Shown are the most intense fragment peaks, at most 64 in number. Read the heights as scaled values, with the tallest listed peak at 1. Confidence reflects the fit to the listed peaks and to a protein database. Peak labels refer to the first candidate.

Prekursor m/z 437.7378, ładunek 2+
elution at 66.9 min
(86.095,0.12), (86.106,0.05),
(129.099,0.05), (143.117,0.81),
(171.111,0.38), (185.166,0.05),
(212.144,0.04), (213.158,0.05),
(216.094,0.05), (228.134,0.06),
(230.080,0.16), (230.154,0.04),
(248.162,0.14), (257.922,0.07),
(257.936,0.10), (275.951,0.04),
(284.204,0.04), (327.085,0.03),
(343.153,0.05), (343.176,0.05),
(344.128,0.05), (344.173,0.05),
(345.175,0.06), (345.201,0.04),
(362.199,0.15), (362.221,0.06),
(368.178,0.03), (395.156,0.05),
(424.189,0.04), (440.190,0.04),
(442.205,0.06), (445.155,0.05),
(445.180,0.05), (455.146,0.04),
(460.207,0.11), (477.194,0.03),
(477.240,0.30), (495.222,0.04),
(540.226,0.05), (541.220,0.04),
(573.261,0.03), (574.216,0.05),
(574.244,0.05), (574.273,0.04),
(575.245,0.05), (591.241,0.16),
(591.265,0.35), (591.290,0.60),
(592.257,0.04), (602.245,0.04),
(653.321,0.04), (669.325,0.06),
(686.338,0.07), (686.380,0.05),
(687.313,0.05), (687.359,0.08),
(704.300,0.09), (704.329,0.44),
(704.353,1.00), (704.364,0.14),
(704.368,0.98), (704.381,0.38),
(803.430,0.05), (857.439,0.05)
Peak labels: y2 +TK = 248.162 | y3 +N = 362.199 | y4 +D = 477.240 | y5 +N = 591.265 | y6 +L = 704.353 | y7 +V = 803.430 | b2 +AV = 171.111 | b3 +L = 284.204 | y1-H2O = 129.099 | y2-H2O = 230.154 | y3-NH3 = 345.175 | y4-NH3 = 460.207 | y5-H2O = 573.261 | y5-NH3 = 574.244 | y6-H2O = 686.338 | y6-NH3 = 687.313 | y6-NH3(2+) = 344.173 | a2 = 143.117 | int VL-CO = 185.166 | int VL = 213.158 | int NT = 216.094 | int LN = 228.134 | int ND = 230.080 | imm L/I = 86.095
Assignment: AVLNDNTK
Probability: 0.99
Modified residues: none; Explained intensity: 49%; Cleavages seen: 6 of 7; Protein: Vitellogenin-A1 (LOC108714181, A0A1L8GLM1); Protein positions: 1355-1362; Measured neutral mass: 873.461 Da; Residues the ladder does not order: T7-K8

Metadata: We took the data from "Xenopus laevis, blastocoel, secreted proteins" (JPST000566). Sample source (organism): Xenopus laevis. Proteome analysis of blastocoel fluid from Xenopus laevis embryos to identify secreted proteins, using sensitive nanoLC-MS/MS with miniaturized spray columns. The proteins underwent trypsin digestion.